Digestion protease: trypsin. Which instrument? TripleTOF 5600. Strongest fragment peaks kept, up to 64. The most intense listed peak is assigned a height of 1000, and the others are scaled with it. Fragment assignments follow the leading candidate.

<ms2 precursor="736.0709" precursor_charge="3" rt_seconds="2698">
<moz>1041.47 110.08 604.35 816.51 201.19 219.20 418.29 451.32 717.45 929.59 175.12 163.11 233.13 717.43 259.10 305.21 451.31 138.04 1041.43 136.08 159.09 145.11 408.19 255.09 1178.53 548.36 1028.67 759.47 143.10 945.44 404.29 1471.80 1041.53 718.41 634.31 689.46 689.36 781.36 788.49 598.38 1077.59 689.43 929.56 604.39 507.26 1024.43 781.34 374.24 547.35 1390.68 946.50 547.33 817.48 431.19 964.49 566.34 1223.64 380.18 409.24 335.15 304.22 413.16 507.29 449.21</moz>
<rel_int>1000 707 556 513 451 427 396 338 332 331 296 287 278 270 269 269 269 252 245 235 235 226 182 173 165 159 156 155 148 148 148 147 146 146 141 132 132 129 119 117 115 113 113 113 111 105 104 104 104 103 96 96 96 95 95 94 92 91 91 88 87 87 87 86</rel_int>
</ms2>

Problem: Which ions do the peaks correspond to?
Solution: 781.36 (y6), 1041.47 (y8 +PY), 1178.53 (y9 +H), 1390.68 (y11 +LV), 418.29 (b1 +[iTRAQ8plex]-I), 547.33 (b2 +E), 604.35 (b3 +G), 717.45 (b4 +I), 816.51 (b5 +V), 929.59 (b6 +L), 1028.67 (b7 +V), 431.19 (y4-NH3), 1024.43 (y8-NH3), 159.09 (immonium W), 305.21 (cleaved tag)

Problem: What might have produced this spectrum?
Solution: [iTRAQ8plex]-IEGIVLVHPYFWGSER
Match probability: 99%
Could also be: none in contention

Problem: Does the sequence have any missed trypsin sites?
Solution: No missed cleavages.

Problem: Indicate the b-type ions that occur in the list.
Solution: b1, b2, b3, b4, b5, b6 and b7.

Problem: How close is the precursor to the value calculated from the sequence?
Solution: That is an error of +0.9 ppm, since the calculated m/z is 736.0703.

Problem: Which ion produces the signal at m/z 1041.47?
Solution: That's y8 at m/z 1041.47, in other words the last 8 residues (PYFWGSER), charge 1+.